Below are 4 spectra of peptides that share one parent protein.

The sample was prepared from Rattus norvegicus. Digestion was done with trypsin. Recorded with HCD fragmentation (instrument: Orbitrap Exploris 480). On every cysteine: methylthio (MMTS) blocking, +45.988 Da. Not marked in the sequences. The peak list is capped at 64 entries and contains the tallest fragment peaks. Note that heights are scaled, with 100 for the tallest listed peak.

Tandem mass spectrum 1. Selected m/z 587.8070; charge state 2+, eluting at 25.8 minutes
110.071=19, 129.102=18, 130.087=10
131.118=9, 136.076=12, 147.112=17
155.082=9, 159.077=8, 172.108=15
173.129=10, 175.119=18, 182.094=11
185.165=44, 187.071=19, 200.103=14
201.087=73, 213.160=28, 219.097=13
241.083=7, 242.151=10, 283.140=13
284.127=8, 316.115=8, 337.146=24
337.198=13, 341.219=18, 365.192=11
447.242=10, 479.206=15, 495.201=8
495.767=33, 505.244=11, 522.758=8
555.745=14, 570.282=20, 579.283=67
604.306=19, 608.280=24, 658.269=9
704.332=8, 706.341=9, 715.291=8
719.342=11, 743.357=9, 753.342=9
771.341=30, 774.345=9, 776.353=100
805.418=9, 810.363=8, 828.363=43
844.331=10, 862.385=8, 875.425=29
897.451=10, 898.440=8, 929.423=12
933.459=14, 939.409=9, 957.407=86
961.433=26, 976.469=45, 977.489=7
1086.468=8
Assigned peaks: 147.112: y1 +K, 706.341: y5, 805.418: y6 +V, 933.459: y7 +Q, 242.151: b2 +LQ, 897.451: b7, 129.102: y1-H2O, 130.087: y1-NH3, 522.758: y8-NH3++, 579.283: p-NH3++, 110.071: imm H, 136.076: imm Y
Call: LQQVHQYMK
Confidence: 0.98
Also possible: -

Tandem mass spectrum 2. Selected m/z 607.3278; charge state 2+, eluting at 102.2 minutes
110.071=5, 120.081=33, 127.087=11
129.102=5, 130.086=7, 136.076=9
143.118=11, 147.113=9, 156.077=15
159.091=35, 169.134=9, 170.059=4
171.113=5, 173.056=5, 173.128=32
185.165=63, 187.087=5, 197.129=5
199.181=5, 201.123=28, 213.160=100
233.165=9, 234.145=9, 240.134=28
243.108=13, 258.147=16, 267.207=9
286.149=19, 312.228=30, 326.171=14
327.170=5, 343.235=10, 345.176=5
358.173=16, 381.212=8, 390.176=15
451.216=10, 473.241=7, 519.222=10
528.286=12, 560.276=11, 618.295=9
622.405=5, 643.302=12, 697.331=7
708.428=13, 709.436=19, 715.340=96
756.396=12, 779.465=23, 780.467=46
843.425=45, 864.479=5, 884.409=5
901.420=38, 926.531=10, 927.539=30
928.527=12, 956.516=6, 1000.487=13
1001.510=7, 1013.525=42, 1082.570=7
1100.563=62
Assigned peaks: 147.113: y1 +K, 234.145: y2 +S, 381.212: y3 +F, 528.286: y4 +F, 643.302: y5 +D, 756.396: y6 +L, 843.425: y7 +S, 956.516: y8 +L, 1013.525: y9 +G, 1100.563: y10 +S, 201.123: b2 +IS, 258.147: b3 +G, 129.102: y1-H2O, 130.086: y1-NH3, 1082.570: y10-H2O, 240.134: b3-H2O, 173.128: a2, 345.176: int(SGLS), 120.081: imm F
Call: ISGLSLDFFSK
Confidence: 0.99
Also possible: -

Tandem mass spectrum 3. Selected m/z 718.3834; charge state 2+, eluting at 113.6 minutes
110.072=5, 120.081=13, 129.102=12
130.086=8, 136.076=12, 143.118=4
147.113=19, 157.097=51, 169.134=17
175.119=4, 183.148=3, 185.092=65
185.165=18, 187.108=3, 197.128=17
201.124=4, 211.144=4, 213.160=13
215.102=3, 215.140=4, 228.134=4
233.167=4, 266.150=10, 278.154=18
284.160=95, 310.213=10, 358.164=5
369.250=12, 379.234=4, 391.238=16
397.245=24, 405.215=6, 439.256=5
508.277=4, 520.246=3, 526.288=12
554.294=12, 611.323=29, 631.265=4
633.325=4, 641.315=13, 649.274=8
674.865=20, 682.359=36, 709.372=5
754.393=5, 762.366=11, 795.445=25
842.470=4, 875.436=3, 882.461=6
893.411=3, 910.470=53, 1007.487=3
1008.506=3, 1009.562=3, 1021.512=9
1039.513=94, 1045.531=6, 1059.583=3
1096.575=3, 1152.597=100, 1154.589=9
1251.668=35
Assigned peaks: 147.113: y1 +K, 278.154: y2 +M, 391.238: y3 +L, 611.323: y5 +GY, 682.359: y6 +A, 795.445: y7 +I, 910.470: y8 +D, 1039.513: y9 +E, 1152.597: y10 +L, 1251.668: y11 +V, 674.865: y12++ +P, 185.092: b2 +SP, 284.160: b3 +V, 397.245: b4 +L, 526.288: b5 +E, 641.315: b6 +D, 754.393: b7 +I, 882.461: b9 +AG, 129.102: y1-H2O, 130.086: y1-NH3, 1021.512: y9-H2O, 266.150: b3-H2O, 379.234: b4-H2O, 508.277: b5-H2O, 157.097: a2, 369.250: a4, 709.372: p-H2O++, 169.134: int(PV-CO), 185.165: int(VL-CO), 197.128: int(PV), 213.160: int(VL), 310.213: int(PVL), 358.164: int(LED), 405.215: int(IAGY), 439.256: int(PVLE), 136.076: imm Y
Call: SPVLEDIAGYLMK
Confidence: 0.99
Also possible: -

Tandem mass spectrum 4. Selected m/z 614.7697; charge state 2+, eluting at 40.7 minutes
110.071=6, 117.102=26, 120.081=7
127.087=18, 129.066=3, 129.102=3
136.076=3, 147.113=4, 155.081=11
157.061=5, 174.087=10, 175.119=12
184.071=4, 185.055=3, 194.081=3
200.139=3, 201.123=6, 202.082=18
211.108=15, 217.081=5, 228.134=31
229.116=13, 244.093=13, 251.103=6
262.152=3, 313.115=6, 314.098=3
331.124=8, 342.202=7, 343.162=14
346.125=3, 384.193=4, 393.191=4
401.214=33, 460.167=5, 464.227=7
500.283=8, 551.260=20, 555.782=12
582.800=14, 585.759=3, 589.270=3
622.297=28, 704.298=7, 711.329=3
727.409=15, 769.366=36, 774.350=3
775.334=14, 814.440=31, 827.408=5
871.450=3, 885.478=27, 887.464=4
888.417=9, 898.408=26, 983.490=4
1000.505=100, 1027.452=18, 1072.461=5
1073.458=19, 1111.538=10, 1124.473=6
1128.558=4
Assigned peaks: 175.119: y1 +R, 262.152: y2 +S, 393.191: y3 +M, 464.227: y4 +A, 551.260: y5 +S, 622.297: y6 +A, 769.366: y7 +F, 898.408: y8 +E, 1027.452: y9 +E, 202.082: b2 +NS, 331.124: b3 +E, 460.167: b4 +E, 184.071: b2-H2O, 185.055: b2-NH3, 313.115: b3-H2O, 314.098: b3-NH3, 174.087: a2, 346.125: int(SEE), 120.081: imm F
Call: NSEEFASAMSR
Confidence: 0.99
Also possible: -

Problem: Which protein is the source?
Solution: Apolipoprotein B-100 (Apob, Q7TMA5).